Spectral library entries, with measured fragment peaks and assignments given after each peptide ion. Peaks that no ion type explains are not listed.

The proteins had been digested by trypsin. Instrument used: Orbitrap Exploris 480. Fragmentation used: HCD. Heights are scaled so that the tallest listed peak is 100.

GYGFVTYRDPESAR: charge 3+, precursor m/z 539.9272
m/z 120.080; int 14; id imm. F
m/z 136.074; int 70; id imm. Y
m/z 158.091; int 4; id y1-NH3+
m/z 175.117; int 18; id y1+
m/z 177.099; int 6; id internal-GF-CO
m/z 193.095; int 100; id a2+
m/z 205.094; int 9; id internal-GF
m/z 221.090; int 21; id b2+
m/z 278.110; int 12; id b3+
m/z 333.183; int 11; id y3+
m/z 497.237; int 5; id y8++
m/z 533.917; int 5; id prec-H2O+++
m/z 534.251; int 6; id prec-NH3+++
m/z 536.244; int 5; id internal-TYRD
m/z 547.760; int 25; id y9++
m/z 559.276; int 65; id y5+
m/z 588.293; int 3; id y10-H2O++
m/z 597.289; int 28; id y10++
m/z 670.822; int 12; id y11++
m/z 674.301; int 3; id y6+
m/z 690.823; int 4; id y12-NH3++
m/z 699.335; int 70; id y12++
m/z 813.367; int 5; id y7-NH3+
m/z 1077.475; int 8; id y9-NH3+
Certainty: high